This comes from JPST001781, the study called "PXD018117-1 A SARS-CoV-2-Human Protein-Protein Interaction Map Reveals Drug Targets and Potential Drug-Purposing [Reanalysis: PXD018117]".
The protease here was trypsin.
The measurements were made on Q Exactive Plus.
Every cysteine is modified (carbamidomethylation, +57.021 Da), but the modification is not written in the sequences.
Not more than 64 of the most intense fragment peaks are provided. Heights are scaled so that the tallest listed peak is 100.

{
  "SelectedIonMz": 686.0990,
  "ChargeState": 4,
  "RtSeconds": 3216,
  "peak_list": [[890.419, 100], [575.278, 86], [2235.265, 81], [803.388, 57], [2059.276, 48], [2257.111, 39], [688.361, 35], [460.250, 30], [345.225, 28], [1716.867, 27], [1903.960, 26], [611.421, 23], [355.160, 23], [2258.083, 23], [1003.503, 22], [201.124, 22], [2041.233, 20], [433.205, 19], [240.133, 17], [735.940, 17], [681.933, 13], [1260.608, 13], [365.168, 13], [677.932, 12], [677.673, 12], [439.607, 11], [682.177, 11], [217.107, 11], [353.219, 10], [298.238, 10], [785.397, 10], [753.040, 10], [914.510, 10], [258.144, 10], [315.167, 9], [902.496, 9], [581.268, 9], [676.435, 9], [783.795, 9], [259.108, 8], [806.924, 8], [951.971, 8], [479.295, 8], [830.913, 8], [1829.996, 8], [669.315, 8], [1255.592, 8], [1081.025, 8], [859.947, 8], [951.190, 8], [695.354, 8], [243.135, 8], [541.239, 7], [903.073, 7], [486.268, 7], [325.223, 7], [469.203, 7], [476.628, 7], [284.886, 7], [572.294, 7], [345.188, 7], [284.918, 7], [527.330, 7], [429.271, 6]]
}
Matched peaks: y3 +AVR (345.225), y4 +D (460.250), y5 +D (575.278), y6 +I (688.361), y7 +D (803.388), y8 +S (890.419), y9 +I (1003.503), y11 +EQ (1260.608), y15 (1716.867), y16(2+) +W (951.971), y17(3+) +Q (677.673), y19 +PE (2257.111), y19(3+) (753.040), b3 +GIS (258.144), b3-18 (240.133), b4-18 (353.219), IS internal (201.124), SLN internal (315.167), PEQ internal (355.160), NPEQ internal (469.203), PEQW internal (541.239)
Interpretation: GISLNPEQWSQLKEQISDIDDAVR (0.99)
Modified residues: none
Error: +0.0 ppm
Share of listed intensity explained: 51%
Bonds covered: 13 of 23
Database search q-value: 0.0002
Residues the ladder does not order: G1-S3, L4-N5, P6-E7, S10-K13, E14-Q15, A22-R24